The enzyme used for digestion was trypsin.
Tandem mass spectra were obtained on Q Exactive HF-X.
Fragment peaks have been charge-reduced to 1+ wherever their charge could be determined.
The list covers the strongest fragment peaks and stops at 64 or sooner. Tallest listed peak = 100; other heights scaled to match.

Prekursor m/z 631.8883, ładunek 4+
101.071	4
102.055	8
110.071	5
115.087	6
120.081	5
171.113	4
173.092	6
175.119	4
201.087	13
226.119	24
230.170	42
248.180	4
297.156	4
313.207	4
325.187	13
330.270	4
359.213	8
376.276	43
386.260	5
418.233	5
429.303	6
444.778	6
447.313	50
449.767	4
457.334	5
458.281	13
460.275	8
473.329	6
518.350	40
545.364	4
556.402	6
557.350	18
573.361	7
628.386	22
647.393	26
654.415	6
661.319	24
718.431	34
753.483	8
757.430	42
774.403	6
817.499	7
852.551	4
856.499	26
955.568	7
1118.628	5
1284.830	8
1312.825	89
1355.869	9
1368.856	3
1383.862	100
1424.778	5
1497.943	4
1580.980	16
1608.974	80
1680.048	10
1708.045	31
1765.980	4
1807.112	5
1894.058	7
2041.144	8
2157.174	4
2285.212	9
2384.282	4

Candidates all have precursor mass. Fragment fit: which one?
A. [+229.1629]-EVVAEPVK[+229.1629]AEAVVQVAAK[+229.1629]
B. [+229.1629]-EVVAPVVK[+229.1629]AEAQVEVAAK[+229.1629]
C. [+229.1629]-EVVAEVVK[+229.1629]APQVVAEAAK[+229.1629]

C, that is, [+229.1629]-EVVAEVVK[+229.1629]APQVVAEAAK[+229.1629].

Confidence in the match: almost certain
Identified fragments: imm Q (101.071), imm E (102.055), internal-VA (171.113), internal-AE-CO (173.092), internal-AE (201.087), internal-PQ (226.119), whole tag (230.170), internal-APQ (297.156), internal-PQV (325.187), b1 (359.213), y1 (376.276), y2-H2O (429.303), y2 (447.313), internal-VK[+229.1629] (457.334), b2 (458.281), y3 (518.350), internal-VVK[+229.1629] (556.402), b3 (557.350), b4 (628.386), y4 (647.393), internal-K[+229.1629]APQ (654.415), y5 (718.431), b5 (757.430), y6 (817.499), b6 (856.499), b7 (955.568), a8 (1284.830), b8 (1312.825), a9 (1355.869), b9 (1383.862), a11 (1580.980), b11 (1608.974), a12 (1680.048), b12 (1708.045), b13 (1807.112)